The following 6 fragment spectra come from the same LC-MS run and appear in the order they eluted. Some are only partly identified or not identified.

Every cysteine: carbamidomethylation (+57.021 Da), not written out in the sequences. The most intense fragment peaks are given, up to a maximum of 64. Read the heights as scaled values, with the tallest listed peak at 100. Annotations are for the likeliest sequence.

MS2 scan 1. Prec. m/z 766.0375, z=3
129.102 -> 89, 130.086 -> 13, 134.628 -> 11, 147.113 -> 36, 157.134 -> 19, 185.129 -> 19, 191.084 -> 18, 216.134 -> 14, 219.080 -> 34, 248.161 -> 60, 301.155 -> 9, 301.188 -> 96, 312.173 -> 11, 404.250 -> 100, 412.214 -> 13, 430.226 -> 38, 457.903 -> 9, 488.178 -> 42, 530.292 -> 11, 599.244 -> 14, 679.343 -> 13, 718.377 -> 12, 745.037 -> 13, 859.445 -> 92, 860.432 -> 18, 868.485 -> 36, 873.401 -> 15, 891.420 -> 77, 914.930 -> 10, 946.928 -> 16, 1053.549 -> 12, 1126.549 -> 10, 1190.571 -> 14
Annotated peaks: y1 147.11 | y2 248.16 | y4 404.25 | y6 679.34 | y8 891.42 | b2 185.13 | b8 859.45 | b8++ 430.23 | b11 1190.57 | b17++ 946.93 | y1-H2O 129.10 | y1-NH3 130.09 | y8-H2O 873.40 | a2 157.13 | internal-SK 216.13 | internal-PDGW[+31.9898] 488.18
Potential peptides:
1) IASGRPYNPSM[+15.9949]SKPDGW[+31.9898]GVTK - toss-up, 40%

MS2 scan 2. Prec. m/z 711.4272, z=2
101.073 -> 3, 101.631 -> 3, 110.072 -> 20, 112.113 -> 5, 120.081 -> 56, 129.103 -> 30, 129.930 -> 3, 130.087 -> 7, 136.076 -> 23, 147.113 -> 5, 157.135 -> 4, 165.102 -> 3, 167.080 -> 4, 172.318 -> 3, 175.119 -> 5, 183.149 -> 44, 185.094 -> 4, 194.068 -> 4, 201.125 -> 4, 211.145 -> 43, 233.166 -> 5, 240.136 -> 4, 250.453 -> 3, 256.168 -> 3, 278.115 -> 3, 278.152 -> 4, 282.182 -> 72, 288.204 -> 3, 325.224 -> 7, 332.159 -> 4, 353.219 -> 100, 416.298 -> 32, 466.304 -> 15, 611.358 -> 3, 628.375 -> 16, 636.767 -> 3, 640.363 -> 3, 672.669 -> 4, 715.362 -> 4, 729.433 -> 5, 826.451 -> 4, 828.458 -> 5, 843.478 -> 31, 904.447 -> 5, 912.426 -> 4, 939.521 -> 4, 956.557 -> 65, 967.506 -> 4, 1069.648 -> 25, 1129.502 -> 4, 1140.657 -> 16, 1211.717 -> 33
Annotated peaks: y1 147.11 | y3 416.30 | y5 628.38 | y6 729.43 | y7 843.48 | y8 956.56 | y9 1069.65 | y10 1140.66 | y11 1211.72 | b2 211.15 | b3 282.18 | b4 353.22 | b5 466.30 | y1-H2O 129.10 | y1-NH3 130.09 | y5-NH3 611.36 | y7-NH3 826.45 | y8-NH3 939.52 | a1 112.11 | a2 183.15 | a4 325.22 | internal-AAI 256.17
Potential peptides:
1) [+26.0157]-IAAAILNTPDLRK - very likely, 90%
Precursor mass error: -0.2 ppm
Intensity explained: 74%
Backbone bonds with an ion: 9 of 12

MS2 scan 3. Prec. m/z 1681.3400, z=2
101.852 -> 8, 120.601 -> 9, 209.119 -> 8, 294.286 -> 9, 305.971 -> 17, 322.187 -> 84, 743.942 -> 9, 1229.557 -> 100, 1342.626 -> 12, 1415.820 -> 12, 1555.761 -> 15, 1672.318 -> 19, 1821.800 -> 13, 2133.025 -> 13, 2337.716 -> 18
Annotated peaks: y2 322.19 | y11 1229.56 | y12 1342.63 | y14 1555.76 | p-NH3++ 1672.32
Potential peptides:
1) EGSVTSVNLTKLEGGVAYNVIPATMSASFDFR at M+1 - toss-up, 40%
2) EGSVTSVN[+0.9840]LTKLEGGVAYNVIPATMSASFDFR - long shot, 15%

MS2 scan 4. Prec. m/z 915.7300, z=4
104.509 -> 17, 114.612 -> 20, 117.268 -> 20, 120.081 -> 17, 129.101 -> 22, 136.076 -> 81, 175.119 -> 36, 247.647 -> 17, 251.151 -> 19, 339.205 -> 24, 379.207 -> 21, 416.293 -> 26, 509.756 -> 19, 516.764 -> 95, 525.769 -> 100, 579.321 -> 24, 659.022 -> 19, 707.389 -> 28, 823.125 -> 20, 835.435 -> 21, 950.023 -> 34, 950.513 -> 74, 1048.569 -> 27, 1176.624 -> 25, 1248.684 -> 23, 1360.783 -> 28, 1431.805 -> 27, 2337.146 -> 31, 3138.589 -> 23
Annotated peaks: y1 175.12 | y3 416.29 | y11 1360.78 | y12 1431.81 | y16++ 950.02 | b2 251.15 | b3 379.21 | b5 579.32 | b6 707.39 | b7 835.44 | b9++ 525.77 | b9-H2O++ 516.76 | immonium F 120.08 | immonium Y 136.08
Potential peptides:
1) HLQTVQQNTIYTCATPLQEALAQAFWIDIKR at M+2 - very likely, 85%
Intensity explained: 59%
Backbone bonds with an ion: 11 of 30

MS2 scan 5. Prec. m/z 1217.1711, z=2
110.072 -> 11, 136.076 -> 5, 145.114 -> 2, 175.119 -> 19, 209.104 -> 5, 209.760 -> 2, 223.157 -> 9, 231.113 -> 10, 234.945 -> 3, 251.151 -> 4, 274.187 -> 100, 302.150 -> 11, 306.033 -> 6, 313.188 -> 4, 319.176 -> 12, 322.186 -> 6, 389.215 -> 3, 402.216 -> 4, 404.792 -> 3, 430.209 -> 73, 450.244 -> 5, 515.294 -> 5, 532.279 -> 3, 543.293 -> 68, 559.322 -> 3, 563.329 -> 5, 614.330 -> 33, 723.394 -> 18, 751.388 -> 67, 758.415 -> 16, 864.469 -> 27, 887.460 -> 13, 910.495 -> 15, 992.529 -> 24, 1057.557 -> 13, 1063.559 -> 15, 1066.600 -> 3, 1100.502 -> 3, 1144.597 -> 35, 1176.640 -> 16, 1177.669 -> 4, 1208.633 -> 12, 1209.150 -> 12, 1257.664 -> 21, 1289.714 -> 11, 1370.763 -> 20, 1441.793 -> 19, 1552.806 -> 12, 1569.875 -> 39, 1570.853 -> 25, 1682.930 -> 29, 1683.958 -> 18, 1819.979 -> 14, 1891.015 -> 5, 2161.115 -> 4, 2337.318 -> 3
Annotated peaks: y1 175.12 | y2 274.19 | y3 389.22 | y5 559.32 | y7 758.42 | y8 887.46 | y10 1057.56 | y11 1144.60 | y12 1257.66 | y13 1370.76 | y14 1441.79 | y15 1569.88 | y16 1682.93 | y17 1819.98 | y17++ 910.50 | y18 1891.02 | y20++ 1066.60 | b2 231.11 | b3 302.15 | b4 430.21 | b5 543.29 | b6 614.33 | b7 751.39 | b8 864.47 | b9 992.53 | b10 1063.56 | b11 1176.64 | b12 1289.71 | y15-NH3 1552.81 | a4 402.22 | a5 515.29 | a7 723.39 | p-NH3++ 1208.63 | internal-AH 209.10 | internal-HI-CO 223.16 | internal-HI 251.15 | internal-AQL 313.19 | internal-LAH 322.19 | internal-QLAH 450.24 | immonium H 110.07
Potential peptides:
1) [+26.0157]-FGAQLAHIQALISGIEAQLGDVR - very likely, 90%
Precursor mass error: +4.1 ppm
Intensity explained: 88%
Backbone bonds with an ion: 18 of 22

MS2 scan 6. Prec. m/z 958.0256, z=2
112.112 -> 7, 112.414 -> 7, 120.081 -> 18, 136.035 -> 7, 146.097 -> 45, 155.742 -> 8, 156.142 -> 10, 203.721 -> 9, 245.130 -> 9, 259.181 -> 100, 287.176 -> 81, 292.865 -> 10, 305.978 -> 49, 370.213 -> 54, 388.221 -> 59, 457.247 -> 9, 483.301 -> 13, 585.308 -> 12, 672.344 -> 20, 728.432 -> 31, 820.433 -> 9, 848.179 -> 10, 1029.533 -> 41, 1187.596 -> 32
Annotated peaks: y3 457.25 | y4 585.31 | y5 672.34 | y8 1029.53 | y10 1187.60 | b2 287.18 | b3 388.22 | b6 728.43 | b3-H2O 370.21 | b4-H2O 483.30 | a1 112.11 | a2 259.18 | internal-PF 245.13 | immonium F 120.08
Potential peptides:
1) [+26.0157]-IFTLNLSAPFISQFYK - toss-up, 40%

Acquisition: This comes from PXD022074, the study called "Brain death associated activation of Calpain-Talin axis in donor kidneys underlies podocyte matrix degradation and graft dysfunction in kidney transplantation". The sample is from Homo sapiens. Biopsies homogenised in RIPA with inhibitors; pools of five per outcome separated by SDS-PAGE, lanes cut into horizontal slices, in-gel reduction, alkylation and trypsin digestion; nano-UHPLC-MS/MS on Q Exactive HF, label-free. Experimental condition: run type: fraction series; material: kidney cortex biopsy, pooled; fraction: gel slice 15. The peptides result from digestion with trypsin. MS used: Q Exactive HF.